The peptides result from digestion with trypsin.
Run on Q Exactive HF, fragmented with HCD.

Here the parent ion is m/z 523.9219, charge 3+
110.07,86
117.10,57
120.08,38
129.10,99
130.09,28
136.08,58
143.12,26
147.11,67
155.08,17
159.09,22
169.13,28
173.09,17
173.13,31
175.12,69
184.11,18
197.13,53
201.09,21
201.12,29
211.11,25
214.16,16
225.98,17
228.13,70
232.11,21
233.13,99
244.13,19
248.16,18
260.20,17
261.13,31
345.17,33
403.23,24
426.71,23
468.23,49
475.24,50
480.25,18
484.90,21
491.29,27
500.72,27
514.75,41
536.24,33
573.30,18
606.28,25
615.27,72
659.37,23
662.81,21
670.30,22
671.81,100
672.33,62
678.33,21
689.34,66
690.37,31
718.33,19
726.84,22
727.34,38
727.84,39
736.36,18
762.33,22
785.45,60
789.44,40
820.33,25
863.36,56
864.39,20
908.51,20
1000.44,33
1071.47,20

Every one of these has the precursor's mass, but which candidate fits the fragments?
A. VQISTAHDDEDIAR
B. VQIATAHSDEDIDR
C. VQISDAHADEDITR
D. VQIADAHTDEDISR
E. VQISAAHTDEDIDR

VQISAAHTDEDIDR, choice E.

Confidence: very strong
Assignments: 671.81: y12++, 110.07: imm(H), 615.27: y11++, 228.13: b2, 175.12: y1, 863.36: y7, 727.84: y13-NH3++ isotope, 727.34: y13-NH3++, 1000.44: y8, 536.24: y9++, 500.72: y8++, 606.28: y11-H2O++, 211.11: b2-NH3, 403.23: y3, 726.84: y13-H2O++, 762.33: y6, 662.81: y12-H2O++, 1071.47: y9